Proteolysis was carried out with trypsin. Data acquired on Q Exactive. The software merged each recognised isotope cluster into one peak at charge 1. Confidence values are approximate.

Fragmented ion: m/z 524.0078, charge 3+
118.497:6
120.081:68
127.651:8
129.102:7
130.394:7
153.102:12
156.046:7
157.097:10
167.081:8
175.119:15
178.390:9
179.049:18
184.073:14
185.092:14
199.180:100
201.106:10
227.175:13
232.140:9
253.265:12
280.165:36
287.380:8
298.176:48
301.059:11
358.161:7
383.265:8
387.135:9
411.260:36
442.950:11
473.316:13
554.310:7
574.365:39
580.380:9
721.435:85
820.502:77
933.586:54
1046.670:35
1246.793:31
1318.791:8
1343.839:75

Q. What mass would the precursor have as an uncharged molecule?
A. 1569.002 Da [(m/z − 1.00728) × 3].

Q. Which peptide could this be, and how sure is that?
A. ILPSILLVFTGLKR
Assignment confidence: 0.99

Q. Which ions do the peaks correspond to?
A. 199.180 a2 | 721.435 y6 | 820.502 y7 | 1343.839 y12 | 120.081 imm(F) | 933.586 y8 | 298.176 internal LPS | 574.365 y5 | 280.165 internal LPS-H2O | 411.260 b4 | 1046.670 y9 | 1246.793 y11 | 175.119 y1 | 185.092 internal PS | 473.316 y4 | 227.175 b2 | 157.097 internal PS-CO | 580.380 y10(2+) | 383.265 a4 | 167.081 internal PS-H2O